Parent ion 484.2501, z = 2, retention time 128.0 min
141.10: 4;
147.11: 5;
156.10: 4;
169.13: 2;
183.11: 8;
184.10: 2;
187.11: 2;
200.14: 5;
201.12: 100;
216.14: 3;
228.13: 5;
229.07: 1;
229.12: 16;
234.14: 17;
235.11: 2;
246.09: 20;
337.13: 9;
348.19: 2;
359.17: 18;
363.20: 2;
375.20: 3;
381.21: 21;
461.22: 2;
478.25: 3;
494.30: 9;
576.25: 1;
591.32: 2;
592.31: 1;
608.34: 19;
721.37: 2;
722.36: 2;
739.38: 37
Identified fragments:
147.11: y1
200.14: internal NL-CO
201.12: a2
216.14: y2-H2O
228.13: internal NL
229.12: b2
234.14: y2
235.11: internal FS
246.09: internal MN
348.19: internal LFS
359.17: internal LMN
363.20: y3-H2O
375.20: internal NLF
381.21: y3
494.30: y4
608.34: y5
721.37: y6-H2O
739.38: y6
Candidate peptides: {"DLMNLFSK": "99%"}
Chemical formula: C43H70N10O13S
Monoisotopic mass: 966.4845 Da
Error: +1.2 ppm
Bonds covered: 6 of 7
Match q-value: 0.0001
Order not shown by the fragments: D1-L2

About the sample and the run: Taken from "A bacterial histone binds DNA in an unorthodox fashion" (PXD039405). Sample details: organism: Bdellovibrio bacteriovorus; material: cells; extract: whole cell extract; method: Q Exactive, HCD, 120 min gradient. Digestion of the proteins employed trypsin. Peptides were fragmented with HCD.